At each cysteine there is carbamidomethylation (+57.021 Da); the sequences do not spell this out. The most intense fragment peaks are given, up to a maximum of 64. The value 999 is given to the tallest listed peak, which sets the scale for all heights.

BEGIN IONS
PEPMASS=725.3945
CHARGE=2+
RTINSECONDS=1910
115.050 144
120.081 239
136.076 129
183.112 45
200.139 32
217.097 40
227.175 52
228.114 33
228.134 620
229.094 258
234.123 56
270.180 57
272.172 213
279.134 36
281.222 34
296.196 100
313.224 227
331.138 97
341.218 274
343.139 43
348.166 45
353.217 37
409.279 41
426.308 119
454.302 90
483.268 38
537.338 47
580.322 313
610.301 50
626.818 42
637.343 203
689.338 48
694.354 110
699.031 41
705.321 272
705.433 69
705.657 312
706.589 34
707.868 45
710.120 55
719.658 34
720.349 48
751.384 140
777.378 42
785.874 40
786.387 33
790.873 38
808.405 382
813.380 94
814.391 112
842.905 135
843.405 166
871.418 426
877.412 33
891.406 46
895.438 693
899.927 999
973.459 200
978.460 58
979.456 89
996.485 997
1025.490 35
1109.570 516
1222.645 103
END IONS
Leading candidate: AGVLLTSGNGPPNPR
Conf.: very high, 99%
Also possible: none close
PTMs: none | Elemental formula: C62H104N20O20 | Theoretical neutral mass: 1448.7736 Da | Precursor mass error: +0.6 ppm | Share of listed intensity explained: 54% | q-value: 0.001 | Protein's organism: Homo sapiens | Neutral mass: 1448.774 Da | Order taken from the database: A1-V3, P12-N13, P14-R15
Peak assignments:
  200.14 a3
  227.18 LL internal
  228.13 b3
  229.09 GNG internal
  270.18 GVL internal
  272.17 y2
  313.22 a4
  341.22 b4
  426.31 a5
  454.30 b5
  483.27 y4
  537.34 b6-H2O
  580.32 y5
  637.34 y6
  751.38 y7
  808.41 y8
  895.44 y9
  979.46 y10-NH3
  996.49 y10
  1109.57 y11
  1222.65 y12

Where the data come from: Organism of origin: Homo sapiens. Peptides were produced with trypsin as the protease. Acquired with HCD fragmentation.